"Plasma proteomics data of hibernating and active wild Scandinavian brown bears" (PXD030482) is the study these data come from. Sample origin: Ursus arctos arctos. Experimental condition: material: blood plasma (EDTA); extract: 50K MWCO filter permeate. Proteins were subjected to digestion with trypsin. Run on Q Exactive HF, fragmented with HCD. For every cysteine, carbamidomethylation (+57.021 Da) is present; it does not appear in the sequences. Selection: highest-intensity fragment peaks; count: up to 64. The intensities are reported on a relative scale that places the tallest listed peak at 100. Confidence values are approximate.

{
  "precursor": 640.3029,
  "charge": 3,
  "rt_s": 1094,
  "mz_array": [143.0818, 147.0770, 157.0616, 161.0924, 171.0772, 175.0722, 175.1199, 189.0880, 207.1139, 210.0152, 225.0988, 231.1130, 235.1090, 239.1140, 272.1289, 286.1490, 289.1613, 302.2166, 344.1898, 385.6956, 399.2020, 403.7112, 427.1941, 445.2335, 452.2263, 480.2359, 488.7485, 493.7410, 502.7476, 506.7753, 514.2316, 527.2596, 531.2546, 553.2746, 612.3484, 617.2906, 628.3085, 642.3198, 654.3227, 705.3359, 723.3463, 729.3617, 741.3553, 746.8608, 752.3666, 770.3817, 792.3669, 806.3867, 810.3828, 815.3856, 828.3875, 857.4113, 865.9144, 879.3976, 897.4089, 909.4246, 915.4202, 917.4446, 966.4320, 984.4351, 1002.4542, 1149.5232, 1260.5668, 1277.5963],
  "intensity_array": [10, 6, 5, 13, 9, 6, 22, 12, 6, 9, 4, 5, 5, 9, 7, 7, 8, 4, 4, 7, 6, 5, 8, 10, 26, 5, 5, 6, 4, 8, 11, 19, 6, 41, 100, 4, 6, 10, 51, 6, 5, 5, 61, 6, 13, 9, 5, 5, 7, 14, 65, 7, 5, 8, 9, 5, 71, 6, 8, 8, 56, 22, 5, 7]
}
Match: TSTHSKQFSSSSTTYNR
Probability correct: 0.99
Runners-up: n/a
Formula: C79H123N25O31; Error: +2.7 ppm; Intensity explained: 73%; Bonds covered: 16 of 16; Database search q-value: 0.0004; Precursor neutral mass: 1917.887 Da; Order not fixed by the main ion series: none
Peak labels: [(175.1199, "y1+"), (289.1613, "y2+"), (452.2263, "y3+"), (553.2746, "y4+"), (654.3227, "y5+"), (741.3553, "y6+"), (828.3875, "y7+"), (915.4202, "y8+"), (1002.4542, "y9+"), (1149.5232, "y10+"), (1277.5963, "y11+"), (746.8608, "y13++"), (815.3856, "y14++"), (865.9144, "y15++"), (909.4246, "y16++"), (189.0880, "b2+"), (427.1941, "b4+"), (514.2316, "b5+"), (642.3198, "b6+"), (770.3817, "b7+"), (385.6956, "b7++"), (917.4446, "b8+"), (502.7476, "b9++"), (723.3463, "y6-H2O+"), (810.3828, "y7-H2O+"), (897.4089, "y8-H2O+"), (984.4351, "y9-H2O+"), (1260.5668, "y11-NH3+"), (806.3867, "y14-H2O++"), (171.0772, "b2-H2O+"), (272.1289, "b3-H2O+"), (752.3666, "b7-H2O+"), (493.7410, "b9-H2O++"), (161.0924, "a2+"), (399.2020, "a4+"), (147.0770, "internal SS-CO"), (157.0616, "internal SS-H2O"), (175.0722, "internal SS"), (207.1139, "internal FS-CO"), (225.0988, "internal HS"), (235.1090, "internal FS"), (239.1140, "internal TH")]